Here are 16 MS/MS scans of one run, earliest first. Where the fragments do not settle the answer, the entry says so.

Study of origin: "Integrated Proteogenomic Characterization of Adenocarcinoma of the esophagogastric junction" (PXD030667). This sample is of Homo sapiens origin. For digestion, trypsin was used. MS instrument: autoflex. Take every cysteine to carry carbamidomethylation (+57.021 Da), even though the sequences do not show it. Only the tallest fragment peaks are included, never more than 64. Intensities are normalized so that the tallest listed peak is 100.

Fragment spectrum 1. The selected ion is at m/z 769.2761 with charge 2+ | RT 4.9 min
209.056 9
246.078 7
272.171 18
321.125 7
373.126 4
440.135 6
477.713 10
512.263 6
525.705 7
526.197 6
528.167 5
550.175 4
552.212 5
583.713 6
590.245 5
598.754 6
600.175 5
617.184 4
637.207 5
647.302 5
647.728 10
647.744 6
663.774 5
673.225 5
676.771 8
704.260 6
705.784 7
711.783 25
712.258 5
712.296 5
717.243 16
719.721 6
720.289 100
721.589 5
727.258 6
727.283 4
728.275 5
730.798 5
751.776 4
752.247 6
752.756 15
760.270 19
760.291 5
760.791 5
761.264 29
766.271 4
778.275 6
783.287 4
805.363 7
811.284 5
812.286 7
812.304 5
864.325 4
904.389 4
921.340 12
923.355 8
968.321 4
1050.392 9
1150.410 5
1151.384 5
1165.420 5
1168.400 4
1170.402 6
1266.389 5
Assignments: 272.17 [y2], 526.20 [y4], 727.28 [y6], 864.33 [y7], 921.34 [y8], 1050.39 [y9], 525.71 [y9^2+], 1165.42 [y10], 647.74 [y11^2+], 712.26 [y12^2+], 811.28 [b7], 1266.39 [b11], 598.75 [y11-H3PO4^2+], 600.18 [b5-NH3], 1168.40 [b11-H3PO4], 673.23 [b12-H2O^2+], 783.29 [a7], 720.29 [p-H3PO4^2+], 760.27 [p-H2O^2+]
Proposed peptide: NEEDEGHSNSS[Phospho]PR (prob. 85%) / NEEDEGHSNS[Phospho]SPR (prob. 10%) / NEEDEGHS[Phospho]NSSPR (prob. 5%)
Bond coverage: 9 of 12 | Measured neutral mass: 1536.538 Da

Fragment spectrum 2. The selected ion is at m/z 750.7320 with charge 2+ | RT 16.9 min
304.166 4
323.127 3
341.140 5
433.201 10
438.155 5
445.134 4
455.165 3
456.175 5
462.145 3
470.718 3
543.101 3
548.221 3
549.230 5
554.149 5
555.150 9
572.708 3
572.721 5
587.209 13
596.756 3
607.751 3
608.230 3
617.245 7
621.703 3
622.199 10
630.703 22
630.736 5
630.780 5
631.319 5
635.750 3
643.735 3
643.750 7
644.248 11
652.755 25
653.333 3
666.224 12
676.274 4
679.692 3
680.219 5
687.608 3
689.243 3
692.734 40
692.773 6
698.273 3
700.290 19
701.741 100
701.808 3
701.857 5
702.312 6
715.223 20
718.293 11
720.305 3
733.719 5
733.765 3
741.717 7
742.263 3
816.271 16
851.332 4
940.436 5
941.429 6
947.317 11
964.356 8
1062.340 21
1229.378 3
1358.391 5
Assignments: 304.17 [y2], 433.20 [y3], 548.22 [y4], 715.22 [y5], 816.27 [y6], 947.32 [y7], 1062.34 [y8], 1358.39 [y10], 679.69 [y10^2+], 554.15 [b5], 617.25 [y5-H3PO4], 718.29 [y6-H3PO4], 964.36 [y8-H3PO4], 630.70 [y10-H3PO4^2+], 666.22 [y11-H3PO4^2+], 341.14 [b4-H3PO4], 456.18 [b5-H3PO4], 587.21 [b6-H3PO4], 701.74 [p-H3PO4^2+], 741.72 [p-H2O^2+]
Proposed peptide: AAS[Phospho]EDMTS[Phospho]DEER (prob. 98%)
Bond coverage: 8 of 11 | Measured neutral mass: 1499.449 Da

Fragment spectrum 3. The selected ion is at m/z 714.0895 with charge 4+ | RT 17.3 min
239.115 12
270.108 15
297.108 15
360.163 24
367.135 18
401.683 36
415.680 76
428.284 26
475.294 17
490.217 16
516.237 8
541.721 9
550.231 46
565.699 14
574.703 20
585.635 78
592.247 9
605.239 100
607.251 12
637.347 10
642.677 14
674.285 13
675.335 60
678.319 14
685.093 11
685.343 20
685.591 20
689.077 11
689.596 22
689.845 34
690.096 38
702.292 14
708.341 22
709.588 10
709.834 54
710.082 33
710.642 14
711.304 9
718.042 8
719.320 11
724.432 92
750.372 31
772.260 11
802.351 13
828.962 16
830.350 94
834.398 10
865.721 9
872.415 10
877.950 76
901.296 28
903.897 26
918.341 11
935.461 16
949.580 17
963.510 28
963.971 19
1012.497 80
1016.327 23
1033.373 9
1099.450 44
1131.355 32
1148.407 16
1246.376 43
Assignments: 428.28 [y4], 724.43 [y7], 949.58 [y9], 475.29 [y9^2+], 877.95 [y16^2+], 585.64 [y16^3+], 935.46 [y17^2+], 963.97 [y18^2+], 1012.50 [y19^2+], 675.34 [y19^3+], 750.37 [y21^3+], 834.40 [y23^3+], 872.42 [y24^3+], 239.12 [b2], 490.22 [b4], 605.24 [b5], 702.29 [b6], 830.35 [b7], 415.68 [b7^2+], 1099.45 [b10], 550.23 [b10^2+], 710.64 [b19^3+], 828.96 [y16-H3PO4^2+], 963.51 [y19-H3PO4^2+], 541.72 [b10-NH3^2+], 903.90 [b17-H3PO4^2+], 802.35 [a7], 689.60 [p-H3PO4^4+], 709.59 [p-H2O^4+], 709.83 [p-NH3^4+], 270.11 [int(PGD)], 367.14 [int(NHD)], 674.29 [int(PSS[Phospho]PKP)], 689.85 [p-H3PO4^4+ 13C], 690.10 [p-H3PO4^4+ 13C2], 710.08 [p-NH3^4+ 13C]
Proposed peptide: THNHDPQPGDPNSRPSS[Phospho]PKPAQPALK (prob. 55%) / THNHDPQPGDPNS[Phospho]RPSSPKPAQPALK (prob. 20%) / THNHDPQPGDPNSRPS[Phospho]SPKPAQPALK (prob. 10%)
Measured neutral mass: 2852.329 Da

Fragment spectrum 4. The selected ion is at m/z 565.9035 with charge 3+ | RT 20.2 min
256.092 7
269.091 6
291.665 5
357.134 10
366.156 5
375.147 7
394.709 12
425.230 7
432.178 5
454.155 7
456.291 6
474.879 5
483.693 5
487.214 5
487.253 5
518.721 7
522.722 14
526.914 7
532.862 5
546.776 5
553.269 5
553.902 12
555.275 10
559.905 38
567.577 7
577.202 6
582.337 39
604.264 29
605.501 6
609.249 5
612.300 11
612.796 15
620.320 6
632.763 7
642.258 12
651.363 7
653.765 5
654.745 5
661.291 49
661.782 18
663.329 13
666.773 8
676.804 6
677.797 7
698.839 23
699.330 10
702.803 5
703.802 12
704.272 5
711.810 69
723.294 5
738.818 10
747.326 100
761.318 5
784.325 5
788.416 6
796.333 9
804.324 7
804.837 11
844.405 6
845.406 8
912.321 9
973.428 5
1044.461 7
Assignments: 582.34 [y5], 973.43 [y8], 487.21 [y8^2+], 1044.46 [y9], 604.26 [y10^2+], 661.29 [y11^2+], 711.81 [y12^2+], 474.88 [y12^3+], 747.33 [y13^2+], 804.84 [y14^2+], 375.15 [b4], 723.29 [b7], 654.75 [b12^2+], 704.27 [b13^2+], 761.32 [b14^2+], 651.36 [y6-H3PO4], 788.42 [y7-H3PO4], 394.71 [y7-H3PO4^2+], 555.28 [y10-H3PO4^2+], 612.30 [y11-H3PO4^2+], 702.80 [y12-H2O^2+], 738.82 [y13-NH3^2+], 796.33 [y14-NH3^2+], 256.09 [b3-H2O], 357.13 [b4-H2O], 559.91 [p-H2O^3+], 612.80 [y11-H3PO4^2+ 13C]
Proposed peptide: SDATNYASHS[Phospho]PPVNR (prob. 99%)
Bond coverage: 11 of 14 | Measured neutral mass: 1694.689 Da

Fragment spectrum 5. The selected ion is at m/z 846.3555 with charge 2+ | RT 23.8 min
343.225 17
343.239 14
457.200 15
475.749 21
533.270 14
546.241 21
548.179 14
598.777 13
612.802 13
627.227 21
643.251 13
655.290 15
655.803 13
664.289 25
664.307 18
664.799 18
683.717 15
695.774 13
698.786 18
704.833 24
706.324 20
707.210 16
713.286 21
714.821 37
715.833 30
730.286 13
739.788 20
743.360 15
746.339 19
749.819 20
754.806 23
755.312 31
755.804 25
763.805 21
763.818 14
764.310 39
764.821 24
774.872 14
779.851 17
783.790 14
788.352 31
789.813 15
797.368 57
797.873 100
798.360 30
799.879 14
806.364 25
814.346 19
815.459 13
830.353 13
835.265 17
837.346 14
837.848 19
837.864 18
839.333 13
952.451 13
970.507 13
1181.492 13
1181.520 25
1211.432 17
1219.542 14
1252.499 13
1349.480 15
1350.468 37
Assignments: 1349.48 [y11], 789.81 [y13^2+], 343.24 [b3], 1181.52 [b10], 713.29 [b12^2+], 763.82 [b13^2+], 730.29 [y12-H2O^2+], 664.31 [b12-H3PO4^2+], 714.82 [b13-H3PO4^2+], 754.81 [b13-H2O^2+], 755.31 [b13-NH3^2+], 797.37 [p-H3PO4^2+], 837.35 [p-H2O^2+], 837.85 [p-NH3^2+], 797.87 [p-H3PO4^2+ 13C]
Proposed peptide: LTKPKS[Phospho]DESDEDTF (prob. 55%) / LTKPKSDES[Phospho]DEDTF (prob. 30%)
Measured neutral mass: 1690.696 Da

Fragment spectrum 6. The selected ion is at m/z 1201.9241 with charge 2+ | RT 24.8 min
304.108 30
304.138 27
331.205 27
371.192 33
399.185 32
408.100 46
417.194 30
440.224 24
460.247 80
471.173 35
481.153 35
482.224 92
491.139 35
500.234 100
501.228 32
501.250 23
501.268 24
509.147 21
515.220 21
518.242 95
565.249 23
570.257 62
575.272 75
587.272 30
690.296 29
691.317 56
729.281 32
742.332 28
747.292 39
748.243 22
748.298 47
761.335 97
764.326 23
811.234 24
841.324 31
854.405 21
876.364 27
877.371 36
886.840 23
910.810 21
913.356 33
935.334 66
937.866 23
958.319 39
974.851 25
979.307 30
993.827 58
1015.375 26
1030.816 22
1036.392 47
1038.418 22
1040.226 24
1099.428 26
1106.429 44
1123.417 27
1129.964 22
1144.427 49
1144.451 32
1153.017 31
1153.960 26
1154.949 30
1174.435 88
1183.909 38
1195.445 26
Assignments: 331.21 [y3], 460.25 [y4], 575.27 [y5], 690.30 [y6], 761.34 [y7], 876.36 [y8], 1036.39 [y9], 1123.42 [y10], 993.83 [y17^2+], 304.11 [b3], 417.19 [b4], 518.24 [b5], 399.19 [b4-H2O], 500.23 [b5-H2O], 587.27 [b6-H2O], 747.29 [b7-H2O], 408.10 [int(SCC)], 509.15 [int(TSCC)]
Proposed peptide: ESSITSCCS[Phospho]TSSCDADDEGVR (prob. 35%) / ESSITSCCSTS[Phospho]SCDADDEGVR (prob. 25%) / ESSITSCCST[Phospho]SSCDADDEGVR (prob. 25%) / ESSITS[Phospho]CCSTSSCDADDEGVR (prob. 10%)
Measured neutral mass: 2401.834 Da

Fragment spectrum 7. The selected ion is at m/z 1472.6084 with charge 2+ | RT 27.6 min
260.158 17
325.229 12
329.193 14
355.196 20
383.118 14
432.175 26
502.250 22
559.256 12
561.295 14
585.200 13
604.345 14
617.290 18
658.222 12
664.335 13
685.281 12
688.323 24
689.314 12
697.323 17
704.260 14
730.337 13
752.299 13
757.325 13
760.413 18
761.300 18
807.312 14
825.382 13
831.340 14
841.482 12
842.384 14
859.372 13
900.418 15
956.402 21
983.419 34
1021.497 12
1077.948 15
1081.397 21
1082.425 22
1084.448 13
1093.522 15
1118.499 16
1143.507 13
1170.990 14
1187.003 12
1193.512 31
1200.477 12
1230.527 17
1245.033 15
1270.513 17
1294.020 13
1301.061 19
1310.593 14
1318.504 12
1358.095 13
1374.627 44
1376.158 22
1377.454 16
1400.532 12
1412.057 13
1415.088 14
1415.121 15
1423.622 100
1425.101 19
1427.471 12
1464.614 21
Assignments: 502.25 [y4], 688.32 [y6], 1081.40 [y9], 1377.45 [y11], 1200.48 [y20^2+], 432.18 [b4], 730.34 [b7], 859.37 [b8], 355.20 [y3-H2O], 757.33 [y7-H3PO4], 983.42 [y9-H3PO4], 956.40 [b9-NH3], 1084.45 [b10-NH3], 1423.62 [p-H3PO4^2+]
Proposed peptide: TENSLANENQQPIKS[Phospho]EPES[Phospho]EGEEPK (prob. 90%)
Bond coverage: 8 of 24 | Measured neutral mass: 2943.202 Da

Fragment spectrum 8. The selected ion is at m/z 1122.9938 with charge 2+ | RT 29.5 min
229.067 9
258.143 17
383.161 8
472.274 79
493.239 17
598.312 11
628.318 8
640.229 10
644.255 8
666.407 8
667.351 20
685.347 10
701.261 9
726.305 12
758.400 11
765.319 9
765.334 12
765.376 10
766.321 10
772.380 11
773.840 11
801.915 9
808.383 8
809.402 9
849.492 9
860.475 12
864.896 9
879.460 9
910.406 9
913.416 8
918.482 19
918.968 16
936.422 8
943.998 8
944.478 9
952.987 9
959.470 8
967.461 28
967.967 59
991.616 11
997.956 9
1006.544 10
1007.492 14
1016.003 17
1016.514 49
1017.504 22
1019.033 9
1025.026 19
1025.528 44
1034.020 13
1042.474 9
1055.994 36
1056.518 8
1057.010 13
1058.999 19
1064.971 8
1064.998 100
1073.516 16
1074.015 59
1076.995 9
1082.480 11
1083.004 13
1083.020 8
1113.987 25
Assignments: 472.27 [y4], 726.31 [y6], 967.46 [y18^2+], 765.33 [b7], 258.14 [y2-H2O], 628.32 [y6-H3PO4], 772.38 [y8-H3PO4], 918.48 [y18-H3PO4^2+], 1042.47 [y19-NH3^2+], 667.35 [b7-H3PO4], 936.42 [b19-H3PO4^2+], 1074.02 [p-H3PO4^2+], 1113.99 [p-H2O^2+], 967.97 [y18^2+ 13C]
Proposed peptide: GSS[Phospho]PSIRPIQGSQGSSS[Phospho]PVEK (prob. 60%) / GSS[Phospho]PSIRPIQGSQGSS[Phospho]SPVEK (prob. 10%) / GS[Phospho]SPSIRPIQGSQGSSS[Phospho]PVEK (prob. 10%) / none of these (prob. 20%)
Measured neutral mass: 2243.973 Da

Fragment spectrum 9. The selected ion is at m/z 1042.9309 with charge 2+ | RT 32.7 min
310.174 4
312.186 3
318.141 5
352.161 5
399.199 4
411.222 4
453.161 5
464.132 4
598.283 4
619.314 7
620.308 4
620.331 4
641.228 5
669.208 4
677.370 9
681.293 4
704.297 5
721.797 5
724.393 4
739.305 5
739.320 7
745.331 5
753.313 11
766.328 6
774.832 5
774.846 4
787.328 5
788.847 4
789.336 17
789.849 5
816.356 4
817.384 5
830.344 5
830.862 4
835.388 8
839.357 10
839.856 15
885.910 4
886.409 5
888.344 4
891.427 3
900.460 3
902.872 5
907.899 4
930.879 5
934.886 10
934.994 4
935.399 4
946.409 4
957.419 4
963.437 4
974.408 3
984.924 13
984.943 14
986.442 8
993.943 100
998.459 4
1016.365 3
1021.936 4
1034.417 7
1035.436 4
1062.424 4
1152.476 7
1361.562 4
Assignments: 310.17 [y2], 411.22 [y3], 619.31 [y5], 835.39 [y7], 998.46 [y8], 934.89 [y15^2+], 1016.37 [b8], 888.34 [b15^2+], 817.38 [y7-H2O], 885.91 [y15-H3PO4^2+], 1152.48 [b10-H3PO4], 753.31 [b13-H3PO4^2+], 839.36 [b15-H3PO4^2+], 993.94 [p-H3PO4^2+], 1034.42 [p-NH3^2+], 839.86 [b15-H3PO4^2+ 13C], 886.41 [y15-H3PO4^2+ 13C]
Proposed peptide: TDS[Phospho]REAFEAYTDHATYK (prob. 95%)
Bond coverage: 7 of 16 | Measured neutral mass: 2083.847 Da

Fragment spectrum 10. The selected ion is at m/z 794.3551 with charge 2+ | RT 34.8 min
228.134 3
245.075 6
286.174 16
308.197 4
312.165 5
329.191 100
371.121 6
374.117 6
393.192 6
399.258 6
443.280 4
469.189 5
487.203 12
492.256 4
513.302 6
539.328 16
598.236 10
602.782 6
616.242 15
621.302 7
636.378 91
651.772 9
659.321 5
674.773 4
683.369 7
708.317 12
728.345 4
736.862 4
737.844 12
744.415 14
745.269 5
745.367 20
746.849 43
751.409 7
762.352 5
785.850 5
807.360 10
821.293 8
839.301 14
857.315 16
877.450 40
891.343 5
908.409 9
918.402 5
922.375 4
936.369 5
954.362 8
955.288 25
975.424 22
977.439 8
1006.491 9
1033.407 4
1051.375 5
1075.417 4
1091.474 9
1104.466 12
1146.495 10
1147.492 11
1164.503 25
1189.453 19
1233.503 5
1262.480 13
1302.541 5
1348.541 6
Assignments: 393.19 [y3], 492.26 [y4], 621.30 [y5], 807.36 [y7], 908.41 [y8], 1075.42 [y9], 1189.45 [y10], 1302.54 [y11], 651.77 [y11^2+], 708.32 [y12^2+], 286.17 [b3], 399.26 [b4], 513.30 [b5], 329.19 [y3-CH4SO], 977.44 [y9-H3PO4], 1091.47 [y10-H3PO4], 602.78 [y11-H3PO4^2+], 659.32 [y12-H3PO4^2+], 683.37 [b7-H3PO4], 745.37 [p-H3PO4^2+], 762.35 [p-CH4SO^2+], 785.85 [p-NH3^2+]
Proposed peptide: TALINS[Phospho]TGEEVAM[Oxidation]R (prob. 98%)
Bond coverage: 9 of 13 | Measured neutral mass: 1586.696 Da

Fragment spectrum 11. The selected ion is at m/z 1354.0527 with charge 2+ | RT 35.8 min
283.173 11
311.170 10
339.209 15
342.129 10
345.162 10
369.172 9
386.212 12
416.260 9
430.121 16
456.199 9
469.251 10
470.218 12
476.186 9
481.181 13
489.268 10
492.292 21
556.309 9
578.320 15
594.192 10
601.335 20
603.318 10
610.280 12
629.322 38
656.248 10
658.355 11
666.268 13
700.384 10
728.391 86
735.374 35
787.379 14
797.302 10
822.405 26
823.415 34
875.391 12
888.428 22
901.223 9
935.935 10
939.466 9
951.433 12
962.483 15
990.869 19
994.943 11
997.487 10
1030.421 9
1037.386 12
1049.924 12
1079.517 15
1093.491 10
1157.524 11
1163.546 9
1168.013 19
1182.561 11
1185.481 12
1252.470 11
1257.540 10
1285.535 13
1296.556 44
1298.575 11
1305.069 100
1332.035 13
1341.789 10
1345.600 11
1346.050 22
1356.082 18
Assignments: 492.29 [y4], 735.37 [y7], 822.41 [y8], 1079.52 [y11], 629.32 [b6], 728.39 [b7], 888.43 [b8], 603.32 [y5-H2O], 369.17 [b3-NH3], 470.22 [b4-NH3], 1157.52 [b11-H3PO4], 1305.07 [p-H3PO4^2+]
Proposed peptide: KQETAAVCGET[Phospho]DEEAGESGGEGIFR (prob. 90%)
Bond coverage: 7 of 24 | Measured neutral mass: 2706.091 Da

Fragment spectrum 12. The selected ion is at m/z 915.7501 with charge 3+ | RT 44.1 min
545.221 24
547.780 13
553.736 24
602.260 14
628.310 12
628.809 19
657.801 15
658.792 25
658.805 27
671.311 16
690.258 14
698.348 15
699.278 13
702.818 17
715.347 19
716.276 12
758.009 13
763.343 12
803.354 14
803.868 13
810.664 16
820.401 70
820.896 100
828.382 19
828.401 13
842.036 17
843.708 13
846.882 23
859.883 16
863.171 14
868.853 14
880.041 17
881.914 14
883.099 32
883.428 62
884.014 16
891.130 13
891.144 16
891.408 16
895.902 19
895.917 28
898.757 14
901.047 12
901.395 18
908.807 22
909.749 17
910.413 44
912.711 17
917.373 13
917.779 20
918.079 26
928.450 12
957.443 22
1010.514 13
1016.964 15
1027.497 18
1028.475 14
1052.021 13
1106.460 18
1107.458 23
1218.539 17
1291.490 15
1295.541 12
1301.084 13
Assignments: 828.38 [y6], 1027.50 [y8], 628.31 [y10^2+], 715.35 [y12^2+], 820.40 [y14^2+], 1106.46 [b8], 553.74 [b8^2+], 602.26 [b9^2+], 658.81 [b10^2+], 803.35 [b13^2+], 859.88 [b14^2+], 1218.54 [b20^2+], 545.22 [b8-NH3^2+], 883.10 [p-H3PO4^3+], 909.75 [p-H2O^3+], 820.90 [y14^2+ 13C], 883.43 [p-H3PO4^3+ 13C], 1107.46 [b8 13C]
Proposed peptide: RYSDKY[Phospho]NVPISSDIAQNQEFYK (prob. 70%) / RY[Phospho]SDKYNVPISSDIAQNQEFYK (prob. 20%)
Measured neutral mass: 2744.228 Da

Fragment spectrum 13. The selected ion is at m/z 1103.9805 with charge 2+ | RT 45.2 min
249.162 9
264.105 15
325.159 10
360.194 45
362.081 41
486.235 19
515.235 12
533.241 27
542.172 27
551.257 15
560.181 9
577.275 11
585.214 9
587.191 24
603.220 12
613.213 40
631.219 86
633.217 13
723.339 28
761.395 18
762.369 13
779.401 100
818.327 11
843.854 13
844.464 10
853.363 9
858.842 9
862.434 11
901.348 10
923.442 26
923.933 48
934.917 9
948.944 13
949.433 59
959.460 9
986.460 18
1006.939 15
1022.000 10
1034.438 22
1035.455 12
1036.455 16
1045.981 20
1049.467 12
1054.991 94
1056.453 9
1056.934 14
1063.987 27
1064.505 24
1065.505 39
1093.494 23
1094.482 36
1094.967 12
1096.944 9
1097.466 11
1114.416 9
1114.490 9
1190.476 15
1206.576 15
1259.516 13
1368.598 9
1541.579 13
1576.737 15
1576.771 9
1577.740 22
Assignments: 360.19 [y3], 723.34 [y6], 949.43 [y8], 1036.46 [y9], 1093.49 [y10], 1206.58 [y11], 1576.74 [y14], 923.44 [y17^2+], 1006.94 [y18^2+], 1035.46 [y19^2+], 362.08 [b3], 560.18 [b5], 631.22 [b6], 1114.49 [b10], 986.46 [y19-H3PO4^2+], 264.11 [b3-H3PO4], 542.17 [b5-H2O], 533.24 [b6-H3PO4], 613.21 [b6-H2O], 1054.99 [p-H3PO4^2+], 1094.97 [p-H2O^2+], 1577.74 [y14 13C]
Proposed peptide: HGS[Phospho]PTAPICLGSPEFTDQGR (prob. 99%)
Bond coverage: 11 of 19 | Measured neutral mass: 2205.946 Da

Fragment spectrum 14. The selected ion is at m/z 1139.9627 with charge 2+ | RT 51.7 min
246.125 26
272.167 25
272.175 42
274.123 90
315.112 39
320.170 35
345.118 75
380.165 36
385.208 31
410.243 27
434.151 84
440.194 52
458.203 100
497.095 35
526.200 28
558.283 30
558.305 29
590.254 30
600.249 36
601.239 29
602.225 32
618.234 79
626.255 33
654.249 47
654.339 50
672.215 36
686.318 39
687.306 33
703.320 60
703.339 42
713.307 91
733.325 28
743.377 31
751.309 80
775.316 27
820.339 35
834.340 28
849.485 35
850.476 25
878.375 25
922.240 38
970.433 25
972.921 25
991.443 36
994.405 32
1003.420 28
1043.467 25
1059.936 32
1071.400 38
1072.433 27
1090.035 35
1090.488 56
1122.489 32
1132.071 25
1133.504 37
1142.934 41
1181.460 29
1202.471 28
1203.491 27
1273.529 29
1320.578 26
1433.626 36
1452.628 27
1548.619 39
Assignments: 272.18 [y2], 526.20 [y4], 654.25 [y5], 751.31 [y6], 601.24 [y10^2+], 1548.62 [y13], 1003.42 [y17^2+], 1059.94 [y18^2+], 274.12 [b2], 434.15 [b3], 618.23 [b5], 991.44 [b8], 820.34 [y7-H3PO4], 994.41 [y17-H2O^2+], 713.31 [b6-H2O], 246.13 [a2], 458.20 [int(ICPS)]
Proposed peptide: CICPSLPYSPVSS[Phospho]PQSS[Phospho]PR (prob. 80%) / CICPSLPYSPVSS[Phospho]PQS[Phospho]SPR (prob. 5%) / CICPSLPYSPVS[Phospho]SPQSS[Phospho]PR (prob. 5%) / CICPSLPYS[Phospho]PVSSPQSS[Phospho]PR (prob. 5%)
Measured neutral mass: 2277.911 Da

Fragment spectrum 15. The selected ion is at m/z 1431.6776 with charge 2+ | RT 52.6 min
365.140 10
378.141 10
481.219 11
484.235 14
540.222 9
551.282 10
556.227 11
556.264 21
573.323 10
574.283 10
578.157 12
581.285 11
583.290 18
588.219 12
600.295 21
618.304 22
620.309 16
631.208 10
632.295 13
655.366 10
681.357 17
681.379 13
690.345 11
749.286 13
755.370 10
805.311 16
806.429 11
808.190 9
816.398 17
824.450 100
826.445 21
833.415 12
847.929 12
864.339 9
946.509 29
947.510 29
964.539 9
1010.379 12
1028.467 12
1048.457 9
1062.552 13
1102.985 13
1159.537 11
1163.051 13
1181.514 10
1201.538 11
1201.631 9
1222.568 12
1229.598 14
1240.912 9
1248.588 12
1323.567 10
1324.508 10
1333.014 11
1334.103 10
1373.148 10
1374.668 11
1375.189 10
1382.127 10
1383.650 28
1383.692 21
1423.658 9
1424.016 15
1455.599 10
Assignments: 573.32 [y5], 824.45 [y8], 1159.54 [y11], 618.30 [b6], 600.30 [b6-H2O], 484.24 [int(PGSLE)]
Proposed peptide: KADTTTPTPTAILAPGS[Phospho]PAS[Phospho]PPGSLEPK (prob. 50%) / KADTTTPTPT[Phospho]AILAPGSPAS[Phospho]PPGSLEPK (prob. 5%) / none of these (prob. 45%)
Measured neutral mass: 2861.341 Da

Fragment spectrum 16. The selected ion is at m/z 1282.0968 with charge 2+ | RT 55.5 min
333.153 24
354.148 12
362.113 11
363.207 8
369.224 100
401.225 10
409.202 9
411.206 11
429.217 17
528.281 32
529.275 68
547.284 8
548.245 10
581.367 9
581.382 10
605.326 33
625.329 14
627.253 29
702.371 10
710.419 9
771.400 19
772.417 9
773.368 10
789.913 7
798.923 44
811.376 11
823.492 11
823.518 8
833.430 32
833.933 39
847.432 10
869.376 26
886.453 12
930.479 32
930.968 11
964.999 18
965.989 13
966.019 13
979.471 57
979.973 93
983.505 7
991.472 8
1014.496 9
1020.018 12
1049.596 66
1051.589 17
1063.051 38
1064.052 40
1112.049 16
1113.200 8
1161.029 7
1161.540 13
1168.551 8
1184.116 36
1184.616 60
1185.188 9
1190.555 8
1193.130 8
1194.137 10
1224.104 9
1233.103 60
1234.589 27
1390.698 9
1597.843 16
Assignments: 369.22 [y3], 581.38 [y5], 710.42 [y6], 823.49 [y7], 1049.60 [y9], 798.92 [y14^2+], 979.47 [y17^2+], 1161.03 [y20^2+], 789.91 [y14-H2O^2+], 833.43 [y15-H3PO4^2+], 930.48 [y17-H3PO4^2+], 1112.05 [y20-H3PO4^2+], 605.33 [b6-H3PO4], 869.38 [b8-H3PO4], 1233.10 [p-H3PO4^2+], 548.25 [int(PPHTD)], 833.93 [y15-H3PO4^2+ 13C], 979.97 [y17^2+ 13C], 1161.54 [y20^2+ 13C]
Proposed peptide: LEPVS[Phospho]PPS[Phospho]PPHTDPELELVPPR (prob. 75%) / LEPVS[Phospho]PPSPPHT[Phospho]DPELELVPPR (prob. 10%)
Measured neutral mass: 2562.179 Da